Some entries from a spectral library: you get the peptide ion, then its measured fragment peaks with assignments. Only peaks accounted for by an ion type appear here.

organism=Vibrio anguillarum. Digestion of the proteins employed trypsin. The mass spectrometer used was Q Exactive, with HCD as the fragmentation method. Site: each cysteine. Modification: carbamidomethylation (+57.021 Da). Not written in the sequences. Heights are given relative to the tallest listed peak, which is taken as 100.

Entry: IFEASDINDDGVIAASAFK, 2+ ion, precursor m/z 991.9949
147.113 18 <y1>
157.134 2 <int. IA-CO>
159.077 4 <int. AS>
173.092 6 <int. EA-CO>
183.077 10 <int. EA-H2O>
185.129 4 <int. IA>
201.087 7 <int. EA>
201.123 10 <int. DI-CO>
203.066 7 <int. SD>
212.103 8 <int. AAS-H2O>
228.135 4 <int. IN>
229.119 5 <int. DI>
230.077 2 <int. ND>
230.114 6 <int. AAS>
233.165 100 <a2>
249.124 16 <int. FE-CO>
256.093 7 <int. ASD-H2O>
261.160 71 <b2>
270.109 12 <int. EAS-H2O>
272.125 4 <int. DGV>
274.104 9 <int. ASD>
276.171 5 <y2-H2O>
277.118 41 <int. FE>
288.120 6 <int. EAS>
294.181 24 <y2>
301.151 5 <int. AASA>
316.150 4 <int. SDI>
348.156 24 <int. FEA>
365.218 12 <y3>
387.152 2 <int. DDGV>
390.203 31 <b3>
402.127 4 <int. NDDG>
403.147 11 <int. EASD>
452.251 27 <y4>
461.241 10 <b4>
523.288 21 <y5>
594.325 27 <y6>
645.287 5 <b6-H2O>
663.300 8 <b6>
707.408 16 <y7>
863.500 10 <y9>
978.528 6 <y10>
1093.556 6 <y11>
1190.575 2 <y12-NH3>
1207.599 16 <y12>
1320.684 5 <y13>
1435.710 4 <y14>
1436.711 4 <y14 isotope>
1522.739 7 <y15>
ID confidence: 99%